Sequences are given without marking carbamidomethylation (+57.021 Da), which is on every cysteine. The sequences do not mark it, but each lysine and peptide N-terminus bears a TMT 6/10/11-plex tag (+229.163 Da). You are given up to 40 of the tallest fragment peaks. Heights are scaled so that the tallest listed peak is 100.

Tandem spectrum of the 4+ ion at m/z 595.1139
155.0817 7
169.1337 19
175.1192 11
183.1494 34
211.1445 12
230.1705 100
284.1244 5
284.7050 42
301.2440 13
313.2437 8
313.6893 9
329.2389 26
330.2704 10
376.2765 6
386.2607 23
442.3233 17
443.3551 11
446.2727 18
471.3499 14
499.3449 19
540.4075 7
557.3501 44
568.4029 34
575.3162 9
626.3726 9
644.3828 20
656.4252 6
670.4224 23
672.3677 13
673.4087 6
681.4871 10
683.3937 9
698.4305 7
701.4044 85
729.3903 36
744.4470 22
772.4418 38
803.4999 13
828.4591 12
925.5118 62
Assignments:
y1: 175.1192
y4: 446.2727
y5: 575.3162
y6: 672.3677
y7: 729.3903
y8: 828.4591
y9: 925.5118
y11^2: 698.4305
y13^2: 803.4999
b1: 329.2389
b2: 442.3233
b3: 557.3501
b4: 644.3828
b5: 701.4044
b6: 772.4418
b9^2: 670.4224
b4-H2O: 626.3726
b5-H2O: 683.3937
a1: 301.2440
a5: 673.4087
a6: 744.4470
int(GP): 155.0817
int(PI-CO): 183.1494
int(PI): 211.1445
int(GPE): 284.1244
int(IK-CO): 443.3551
int(IK): 471.3499
int(PIK): 568.4029
int(PIKI): 681.4871
intact tag: 230.1705
Top hit: VLDSGAPIKIPVGPETLGR
Estimated probability: 0.99
Not ruled out: n/a
Modifications: only the fixed ones
Formula: C102[13C]8H187N25[15N]2O30
Error: +5.0 ppm
Bond coverage: 15 of 18
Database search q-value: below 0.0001
Neutral mass: 2376.426 Da
Order not shown by the fragments: P7-I8, T16-G18

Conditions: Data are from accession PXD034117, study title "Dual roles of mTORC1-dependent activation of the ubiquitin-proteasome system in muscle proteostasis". The sample was sourced from Mus musculus. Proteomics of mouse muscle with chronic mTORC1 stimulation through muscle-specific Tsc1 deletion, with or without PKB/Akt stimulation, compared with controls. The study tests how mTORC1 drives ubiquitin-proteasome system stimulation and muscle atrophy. Recorded for this sample: material: skeletal muscle. For digestion, trypsin was used. MS instrument: Q Exactive HF.